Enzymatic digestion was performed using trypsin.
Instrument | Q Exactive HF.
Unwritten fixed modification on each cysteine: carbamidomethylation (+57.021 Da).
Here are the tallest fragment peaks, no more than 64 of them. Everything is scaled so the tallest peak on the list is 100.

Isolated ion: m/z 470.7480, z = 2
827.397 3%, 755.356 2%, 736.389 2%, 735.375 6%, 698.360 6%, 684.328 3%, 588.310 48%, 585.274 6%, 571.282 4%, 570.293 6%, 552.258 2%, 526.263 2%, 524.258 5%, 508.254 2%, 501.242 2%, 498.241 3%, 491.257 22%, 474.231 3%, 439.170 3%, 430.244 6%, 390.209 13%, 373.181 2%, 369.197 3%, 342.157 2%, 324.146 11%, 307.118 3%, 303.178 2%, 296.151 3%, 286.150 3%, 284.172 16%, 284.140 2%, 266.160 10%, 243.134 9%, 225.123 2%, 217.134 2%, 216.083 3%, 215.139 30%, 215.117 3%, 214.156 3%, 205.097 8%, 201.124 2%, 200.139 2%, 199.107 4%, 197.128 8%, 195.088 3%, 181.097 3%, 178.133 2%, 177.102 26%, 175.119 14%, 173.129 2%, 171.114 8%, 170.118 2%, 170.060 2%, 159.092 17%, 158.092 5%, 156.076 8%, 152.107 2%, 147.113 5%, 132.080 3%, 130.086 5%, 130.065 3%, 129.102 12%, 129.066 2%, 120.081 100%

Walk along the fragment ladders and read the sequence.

A precursor at m/z 470.7480 with charge 2+ means a neutral mass of 939.481 Da.

y ladder, starting at 19.018 for water plus a proton, read from the C-terminus:
y1 147.113: +128.095 = K
y2 284.172: +137.059 = H
y4 585.274: +301.102 = a mass that would fit D + W
y5 698.360: +113.086 = L/I
y6 827.397: +129.037 = E
Subtracting the last y ion from MH+: 113.09 = L/I

Putting the steps together: LEL[gap 301.102]HK. This is not a full sequence. Any L could be I.

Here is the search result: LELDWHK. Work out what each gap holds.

DW accounts for the 301.102 gap (calc. 301.106).
The peptide's calculated mass is 939.481 Da.

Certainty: 98%
Ions assigned: y1 (147.113) | y2 (284.172) | y4 (585.274) | y5 (698.360) | y6 (827.397) | b2 (243.134) | y1-H2O (129.102) | y1-NH3 (130.086) | y2-H2O (266.160) | y4-H2O 2+ (284.140) | b2-H2O (225.123) | a2 (215.139) | internal DWH (439.170) | internal LDWH (552.258) | imm(W) (159.092)